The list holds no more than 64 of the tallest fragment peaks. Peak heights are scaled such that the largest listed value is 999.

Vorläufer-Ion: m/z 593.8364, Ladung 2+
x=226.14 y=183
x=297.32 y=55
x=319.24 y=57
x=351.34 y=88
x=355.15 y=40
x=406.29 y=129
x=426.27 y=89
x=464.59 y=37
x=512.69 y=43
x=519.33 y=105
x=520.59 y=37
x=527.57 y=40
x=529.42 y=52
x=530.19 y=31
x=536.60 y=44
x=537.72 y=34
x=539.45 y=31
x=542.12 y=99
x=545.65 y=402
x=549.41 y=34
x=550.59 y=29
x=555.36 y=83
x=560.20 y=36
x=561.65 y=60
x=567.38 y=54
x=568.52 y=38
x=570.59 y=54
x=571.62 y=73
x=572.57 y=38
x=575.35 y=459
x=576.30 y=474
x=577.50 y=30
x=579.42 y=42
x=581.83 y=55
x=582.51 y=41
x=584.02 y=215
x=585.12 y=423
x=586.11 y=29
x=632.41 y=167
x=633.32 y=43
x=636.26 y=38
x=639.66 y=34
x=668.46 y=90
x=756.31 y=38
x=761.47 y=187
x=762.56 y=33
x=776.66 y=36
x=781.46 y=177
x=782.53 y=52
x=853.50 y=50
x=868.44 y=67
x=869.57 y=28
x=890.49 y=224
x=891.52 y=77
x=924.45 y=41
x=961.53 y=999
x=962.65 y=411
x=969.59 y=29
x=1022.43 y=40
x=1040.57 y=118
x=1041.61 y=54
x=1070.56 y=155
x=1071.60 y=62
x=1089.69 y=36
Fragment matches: 319.24 y3 +TAK, 406.29 y4 +S, 519.33 y5 +L, 632.41 y6 +L, 761.47 y7 +E, 890.49 y8 +E, 961.53 y9 +A, 1089.69 y10 +K, 545.65 y10++, 226.14 b2 +PK, 297.32 b3 +A, 426.27 b4 +E, 555.36 b5 +E, 668.46 b6 +L, 781.46 b7 +L, 868.44 b8 +S, 969.59 b9 +T, 1040.57 b10 +A, 585.12 precursor-H2O++, 633.32 y6 iso1, 762.56 y7 iso1, 782.53 b7 iso1, 869.57 b8 iso1, 891.52 y8 iso1, 962.65 y9 iso1, 1041.61 b10 iso1
Assignment: PKAEELLSTAK
Probability: 99%
Modifications: none
Elemental formula: C52H91N13O18
Calculated monoisotopic mass: 1185.6605 Da
Bonds covered: 10 of 10
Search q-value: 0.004
Cleavage: one end was not made by the enzyme
Order not fixed by the main ion series: none

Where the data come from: Organism of origin: Magallana gigas. Sample conditions: material: gill mitochondria. The proteins underwent trypsin digestion. Fragmentation method: CID. MS2 resolution: low (0.5 m/z tolerance).